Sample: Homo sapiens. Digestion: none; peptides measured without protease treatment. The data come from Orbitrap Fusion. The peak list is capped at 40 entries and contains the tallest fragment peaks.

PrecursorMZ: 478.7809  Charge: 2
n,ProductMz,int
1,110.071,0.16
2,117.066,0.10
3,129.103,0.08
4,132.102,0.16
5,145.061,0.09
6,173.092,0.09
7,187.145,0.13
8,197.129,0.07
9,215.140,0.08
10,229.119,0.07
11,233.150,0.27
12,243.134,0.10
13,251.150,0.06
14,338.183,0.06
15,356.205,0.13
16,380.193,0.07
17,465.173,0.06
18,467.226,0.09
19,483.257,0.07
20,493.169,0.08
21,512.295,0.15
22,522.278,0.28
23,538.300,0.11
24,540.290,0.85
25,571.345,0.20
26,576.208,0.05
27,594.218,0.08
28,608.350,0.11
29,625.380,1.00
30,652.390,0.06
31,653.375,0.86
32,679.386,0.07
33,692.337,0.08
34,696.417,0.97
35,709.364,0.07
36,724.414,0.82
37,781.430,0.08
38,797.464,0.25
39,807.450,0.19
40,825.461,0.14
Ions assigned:
132.102 → y1+
173.092 → int. AT
215.140 → y2-H2O+
233.150 → y2+
356.205 → b3+
512.295 → a5+
522.278 → b5-H2O+
540.290 → b5+
625.380 → a6+
653.375 → b6+
696.417 → a7+
724.414 → b7+
797.464 → a8+
807.450 → b8-H2O+
825.461 → b8+
Shortlist:
- RQAPSIATI [99%]
PTMs: none
Elemental formula: C41H73N13O13
Monoisotopic mass: 955.5451 Da
Error: +2.3 ppm
Intensity explained: 74%
Bond coverage: 5 of 8
Protein match: Filamin-C (FLNC, Q14315)
Location: 2142-2150
Protein's organism: Homo sapiens
Order not fixed by the main ion series: R1-A3, P4-S5